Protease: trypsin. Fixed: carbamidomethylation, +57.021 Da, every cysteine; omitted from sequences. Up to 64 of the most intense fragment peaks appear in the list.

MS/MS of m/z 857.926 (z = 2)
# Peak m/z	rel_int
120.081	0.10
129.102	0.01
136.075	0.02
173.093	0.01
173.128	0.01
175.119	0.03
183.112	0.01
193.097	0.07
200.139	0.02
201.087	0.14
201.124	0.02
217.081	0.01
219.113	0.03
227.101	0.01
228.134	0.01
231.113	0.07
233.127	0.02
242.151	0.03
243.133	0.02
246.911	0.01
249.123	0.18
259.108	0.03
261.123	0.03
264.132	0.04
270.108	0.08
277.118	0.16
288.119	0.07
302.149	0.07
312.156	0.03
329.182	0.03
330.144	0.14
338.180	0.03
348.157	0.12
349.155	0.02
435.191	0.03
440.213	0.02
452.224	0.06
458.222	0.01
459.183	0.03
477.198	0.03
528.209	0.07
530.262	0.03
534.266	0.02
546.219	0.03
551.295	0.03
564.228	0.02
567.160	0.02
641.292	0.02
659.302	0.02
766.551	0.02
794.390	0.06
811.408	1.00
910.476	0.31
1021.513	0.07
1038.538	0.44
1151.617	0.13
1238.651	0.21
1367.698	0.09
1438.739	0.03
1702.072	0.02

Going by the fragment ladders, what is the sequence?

From precursor m/z 857.926 and charge 2+, the neutral mass comes to 1713.837 Da.

y series from the C-terminal end, starting value H2O + H+ (19.018):
y1 175.119: +156.101 = R
y2 338.180: +163.061 = Y
y3 452.224: +114.044 = N
y4 551.295: +99.071 = V
y6 811.408: +260.113 = a gap, perhaps L/I + M(+15.99), or P + Y
y7 910.476: +99.068 = V
y8 1038.538: +128.062 = Q
y9 1151.617: +113.079 = L/I
y10 1238.651: +87.034 = S
y11 1367.698: +129.047 = E
y12 1438.739: +71.041 = A
Interval from the last y ion to the full peptide (MH+): 276.11 = a gap, perhaps E + F

b-ion ladder, read starting at the N-terminus, from a single proton (1.007):
b2 277.118: +276.111 = a gap, perhaps E + F
b3 348.157: +71.039 = A
b4 477.198: +129.041 = E
b5 564.228: +87.030 = S

Combined: <276.111>AESLQV<260.113>VNYR. These steps give only the mass of each gap. Each L may be isoleucine.

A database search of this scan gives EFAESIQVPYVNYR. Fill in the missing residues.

276.111 Da is EF, whose residues add up to 276.111.
260.113 Da is PY, whose residues add up to 260.116.
Calculated mass 1713.836 Da; observed 1713.837 Da.

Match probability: 0.99
Peak annotations:
mz,ion
175.119,y1 +R
338.180,y2 +Y
452.224,y3 +N
551.295,y4 +V
811.408,y6 +PY
910.476,y7 +V
1038.538,y8 +Q
1151.617,y9 +I
1238.651,y10 +S
1367.698,y11 +E
1438.739,y12 +A
277.118,b2 +EF
348.157,b3 +A
477.198,b4 +E
564.228,b5 +S
435.191,y3-NH3
534.266,y4-NH3
794.390,y6-NH3
1021.513,y8-NH3
259.108,b2-H2O
330.144,b3-H2O
459.183,b4-H2O
546.219,b5-H2O
659.302,b6-H2O
249.123,a2
173.093,int AE-CO
173.128,int SI-CO
183.112,int SI-H2O
200.139,int QV-CO
201.087,int AE
201.124,int SI
217.081,int ES
219.113,int FA
228.134,int QV
233.127,int PY-CO
242.151,int IQ
261.123,int PY
270.108,int AES-H2O
288.119,int AES
329.182,int SIQ
458.222,int ESIQ
120.081,Imm-F
136.075,Imm-Y